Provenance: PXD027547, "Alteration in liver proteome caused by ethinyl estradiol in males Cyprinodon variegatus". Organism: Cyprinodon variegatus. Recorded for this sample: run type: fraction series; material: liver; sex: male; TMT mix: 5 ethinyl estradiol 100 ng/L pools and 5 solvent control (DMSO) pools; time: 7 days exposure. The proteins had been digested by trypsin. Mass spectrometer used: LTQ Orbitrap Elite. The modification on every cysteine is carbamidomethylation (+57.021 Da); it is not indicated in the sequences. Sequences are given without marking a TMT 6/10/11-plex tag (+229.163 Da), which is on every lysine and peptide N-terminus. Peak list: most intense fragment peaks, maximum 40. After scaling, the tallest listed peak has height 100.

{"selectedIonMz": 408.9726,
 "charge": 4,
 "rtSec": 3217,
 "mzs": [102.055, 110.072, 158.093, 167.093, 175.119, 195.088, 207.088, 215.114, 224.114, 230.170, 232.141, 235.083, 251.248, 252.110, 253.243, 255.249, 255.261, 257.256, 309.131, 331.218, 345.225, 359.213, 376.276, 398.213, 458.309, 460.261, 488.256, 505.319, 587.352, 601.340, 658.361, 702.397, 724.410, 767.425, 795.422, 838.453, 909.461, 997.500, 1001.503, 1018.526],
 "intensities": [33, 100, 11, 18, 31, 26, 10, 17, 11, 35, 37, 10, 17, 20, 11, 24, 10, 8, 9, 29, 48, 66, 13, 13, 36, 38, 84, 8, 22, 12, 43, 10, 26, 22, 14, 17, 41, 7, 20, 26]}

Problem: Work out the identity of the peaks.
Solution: y1 +R at 175.119, y2 +G at 232.141, y3 +I at 345.225, y4 +L at 458.309, y5 +E at 587.352, y6 +H at 724.410, y7 +N at 838.453, b1 +E at 359.213, b2 +E at 488.256, b3 +I at 601.340, b4 +G at 658.361, b5 +H at 795.422, b5^2 at 398.213, b6 +N at 909.461, y1-NH3 at 158.093, y2-NH3 at 215.114, a1 at 331.218, a2 at 460.261, a5 at 767.425, int. GH-CO at 167.093, int. GH at 195.088, int. HN-CO at 224.114, int. HN at 252.110, int. GHN at 309.131, imm. E at 102.055, imm. H at 110.072, whole tag at 230.170

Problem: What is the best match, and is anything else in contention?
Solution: EEIGHNHELIGR
Confidence: 0.99

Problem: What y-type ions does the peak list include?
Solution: y1, y2, y3, y4, y5, y6 and y7.

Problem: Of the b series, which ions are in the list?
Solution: b1, b2, b3, b4, b5 and b6.

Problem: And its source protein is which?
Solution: N-myc downstream regulated 1a (A0A3Q2E1Z3), residues 196 to 207 (other genes whose proteins hold it: 2).

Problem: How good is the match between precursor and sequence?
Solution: The mass error is +1.9 ppm, as the calculated m/z is 408.9718.